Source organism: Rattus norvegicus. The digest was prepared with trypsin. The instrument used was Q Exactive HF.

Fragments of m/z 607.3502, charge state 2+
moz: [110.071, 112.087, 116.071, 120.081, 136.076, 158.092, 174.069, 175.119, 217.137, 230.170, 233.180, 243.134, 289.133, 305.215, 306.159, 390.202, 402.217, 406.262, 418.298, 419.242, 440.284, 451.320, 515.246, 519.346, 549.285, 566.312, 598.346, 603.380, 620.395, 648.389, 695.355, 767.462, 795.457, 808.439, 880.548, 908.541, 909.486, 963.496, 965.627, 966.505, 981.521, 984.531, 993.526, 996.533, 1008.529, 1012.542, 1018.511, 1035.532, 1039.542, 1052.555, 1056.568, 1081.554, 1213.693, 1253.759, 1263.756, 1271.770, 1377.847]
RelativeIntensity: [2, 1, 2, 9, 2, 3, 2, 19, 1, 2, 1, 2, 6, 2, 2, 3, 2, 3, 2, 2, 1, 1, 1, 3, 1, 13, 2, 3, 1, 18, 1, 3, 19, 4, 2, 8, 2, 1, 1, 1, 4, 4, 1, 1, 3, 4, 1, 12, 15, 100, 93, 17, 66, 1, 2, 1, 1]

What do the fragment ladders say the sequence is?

The precursor ion (m/z 607.3502, charge 2+) has a neutral mass of 1212.686 Da.

y series, read from the C-terminus, beginning at water plus a proton (19.018):
y1 175.119: +156.101 = R
y2 306.159: +131.040 = M
y3 419.242: +113.083 = L/I
y4 566.312: +147.070 = F
y5 695.355: +129.043 = E
y6 808.439: +113.084 = L/I
The last y ion falls 405.25 short of MH+, which corresponds to T with the terminal +304.21

Beginning at a proton (1.007), read the b ions from the N-terminus:
b1 406.262: +405.255 = T with the terminal +304.21
b2 519.346: +113.084 = L/I
b3 648.389: +129.043 = E
b4 795.457: +147.068 = F
b5 908.541: +113.084 = L/I
Taking water and the last b ion from MH+ leaves 287.14 = a gap that may be M + R, or T + W (this step gives no order)

(+304.21)-TLEFLMR matches; calculated mass 1212.686 Da. The mass differences alone cannot distinguish L from I.

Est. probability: 99%
Marked peaks:
112.087	immonium R-NH3
120.081	immonium F
158.092	y1-NH3
175.119	y1
289.133	y2-NH3
305.215	whole tag
306.159	y2
390.202	int(LEF)
402.217	y3-NH3
406.262	b1
419.242	y3
519.346	b2
549.285	y4-NH3
566.312	y4
598.346	precursor-H2O 2+
620.395	a3
648.389	b3
695.355	y5
767.462	a4
795.457	b4
808.439	y6
880.548	a5
908.541	b5
1213.693	precursor